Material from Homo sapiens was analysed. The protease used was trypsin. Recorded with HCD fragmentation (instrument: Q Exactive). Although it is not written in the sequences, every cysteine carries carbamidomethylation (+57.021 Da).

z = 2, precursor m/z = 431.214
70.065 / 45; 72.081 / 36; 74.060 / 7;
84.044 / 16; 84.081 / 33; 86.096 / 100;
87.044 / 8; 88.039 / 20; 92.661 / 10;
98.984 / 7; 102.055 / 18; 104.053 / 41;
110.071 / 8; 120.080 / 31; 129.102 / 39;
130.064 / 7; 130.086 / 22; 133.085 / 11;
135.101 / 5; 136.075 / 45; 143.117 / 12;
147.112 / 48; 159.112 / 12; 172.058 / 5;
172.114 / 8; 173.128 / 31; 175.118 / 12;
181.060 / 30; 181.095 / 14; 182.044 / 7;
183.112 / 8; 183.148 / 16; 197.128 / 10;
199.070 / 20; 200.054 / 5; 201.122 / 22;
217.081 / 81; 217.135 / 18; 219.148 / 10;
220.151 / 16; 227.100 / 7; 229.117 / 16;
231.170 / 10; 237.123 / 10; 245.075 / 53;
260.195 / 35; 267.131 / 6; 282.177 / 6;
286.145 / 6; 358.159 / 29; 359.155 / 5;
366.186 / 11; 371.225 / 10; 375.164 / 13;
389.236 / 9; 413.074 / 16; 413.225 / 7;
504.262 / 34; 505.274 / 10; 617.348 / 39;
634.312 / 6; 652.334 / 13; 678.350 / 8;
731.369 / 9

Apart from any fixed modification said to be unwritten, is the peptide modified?
No, none to report.

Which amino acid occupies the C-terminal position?
That is lysine (K).

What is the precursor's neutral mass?
860.413 Da = 2 × (m/z − 1.00728).

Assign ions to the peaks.
- 84.044: imm. E-H2O
- 84.081: imm. K-NH3
- 86.096: imm. L/I
- 88.039: a1
- 102.055: imm. E
- 129.102: y1-H2O
- 130.086: y1-NH3
- 147.112: y1
- 217.081: a2
- 245.075: b2
- 260.195: y2
- 358.159: b3
- 371.225: y3-H2O
- 389.236: y3
- 504.262: y4
- 617.348: y5

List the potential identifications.
DELDELK
ID confidence: very strong, 99%

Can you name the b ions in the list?
b2 and b3.

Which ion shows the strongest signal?
The ion imm. L/I gives the peak at m/z 86.096; it corresponds to the immonium ion of leucine or isoleucine.

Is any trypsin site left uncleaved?
Missed sites: 0.

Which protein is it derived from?
Plastin-3 (PLS3, P13797), residues 12 to 18.